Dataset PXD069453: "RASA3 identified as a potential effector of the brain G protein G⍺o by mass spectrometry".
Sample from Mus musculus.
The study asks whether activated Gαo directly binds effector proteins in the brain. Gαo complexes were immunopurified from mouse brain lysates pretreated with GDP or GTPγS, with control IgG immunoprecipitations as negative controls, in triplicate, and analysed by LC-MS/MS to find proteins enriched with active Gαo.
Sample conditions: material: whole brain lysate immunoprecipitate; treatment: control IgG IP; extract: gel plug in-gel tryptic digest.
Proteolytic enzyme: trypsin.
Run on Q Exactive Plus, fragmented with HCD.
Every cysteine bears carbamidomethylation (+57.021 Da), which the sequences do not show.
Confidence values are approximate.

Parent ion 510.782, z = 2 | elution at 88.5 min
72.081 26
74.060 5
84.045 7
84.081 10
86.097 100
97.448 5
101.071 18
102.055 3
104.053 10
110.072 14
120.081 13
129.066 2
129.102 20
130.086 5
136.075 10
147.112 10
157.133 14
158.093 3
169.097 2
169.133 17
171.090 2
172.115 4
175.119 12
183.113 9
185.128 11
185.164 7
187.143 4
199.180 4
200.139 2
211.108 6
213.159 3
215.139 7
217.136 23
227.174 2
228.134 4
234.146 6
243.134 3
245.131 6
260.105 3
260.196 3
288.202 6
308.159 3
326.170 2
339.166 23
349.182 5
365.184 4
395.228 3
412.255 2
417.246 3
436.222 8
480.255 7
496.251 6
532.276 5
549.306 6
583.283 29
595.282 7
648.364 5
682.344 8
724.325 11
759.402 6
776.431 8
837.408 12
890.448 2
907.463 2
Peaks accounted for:
  147.112 y(1)
  234.146 y(2)
  365.184 y(3)
  436.222 y(4)
  549.306 y(5)
  776.431 y(7)
  907.463 y(8)
  245.131 b(2)
  129.102 y(1)-H2O
  130.086 y(1)-NH3
  532.276 y(5)-NH3
  759.402 y(7)-NH3
  890.448 y(8)-NH3
  217.136 a(2)
  412.255 internal QVIA
  72.081 imm(V)
  84.045 imm(Q-NH3)
  84.081 imm(K-NH3)
  86.097 imm(L/I)
  101.071 imm(Q)
  104.053 imm(M)
Plausible peptides:
* IMQVIAMSK - firm, 99%
Modifications: none
Monoisotopic mass: 1019.5508 Da
Neutral mass: 1019.549 Da